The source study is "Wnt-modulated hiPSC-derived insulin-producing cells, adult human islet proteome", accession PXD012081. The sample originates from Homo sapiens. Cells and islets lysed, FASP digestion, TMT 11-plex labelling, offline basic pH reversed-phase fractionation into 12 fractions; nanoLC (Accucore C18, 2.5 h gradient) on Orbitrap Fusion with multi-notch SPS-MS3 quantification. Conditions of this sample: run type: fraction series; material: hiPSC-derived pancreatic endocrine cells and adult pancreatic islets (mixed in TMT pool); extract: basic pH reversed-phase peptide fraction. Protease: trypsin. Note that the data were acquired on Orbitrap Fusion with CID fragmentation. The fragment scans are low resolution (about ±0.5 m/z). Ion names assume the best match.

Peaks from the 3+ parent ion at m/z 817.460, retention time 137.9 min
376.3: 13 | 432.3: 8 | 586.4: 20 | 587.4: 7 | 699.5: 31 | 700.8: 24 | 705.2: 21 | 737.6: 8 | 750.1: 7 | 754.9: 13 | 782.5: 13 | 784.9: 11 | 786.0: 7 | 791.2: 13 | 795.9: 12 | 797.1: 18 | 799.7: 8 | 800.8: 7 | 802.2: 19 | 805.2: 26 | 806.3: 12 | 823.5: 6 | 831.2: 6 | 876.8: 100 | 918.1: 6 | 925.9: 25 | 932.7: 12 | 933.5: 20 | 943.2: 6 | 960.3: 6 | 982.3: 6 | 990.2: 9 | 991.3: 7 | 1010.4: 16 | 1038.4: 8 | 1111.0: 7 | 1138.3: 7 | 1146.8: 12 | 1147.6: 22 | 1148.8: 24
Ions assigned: 376.3 -> y1; 432.3 -> b2; 586.4 -> y3; 587.4 -> y3 13C; 699.5 -> y4; 700.8 -> y8++; 705.2 -> b8++; 750.1 -> y9++; 805.2 -> b5; 806.3 -> b5 13C; 823.5 -> y10++; 876.8 -> b11++; 1010.4 -> y13++; 1038.4 -> b14++
Candidate: [TMT6plex]-SDEEDFVK[TMT6plex]VEDLPLK[TMT6plex]
Match probability: 99%
Could also be: none
Modified residues: a TMT 6/10/11-plex tag on the N-terminus, a TMT 6/10/11-plex tag on K8 and a TMT 6/10/11-plex tag on K15
Elemental formula: C102[13C]12H183N20[15N]3O35
Intensity explained: 49%
From protein: Pericentriolar material 1 protein (PCM1, Q15154)
Location: 1958-1972
Species: Homo sapiens
Residues whose order the peaks leave open: S1-D2, E3-D5, V9-D11, P13-L14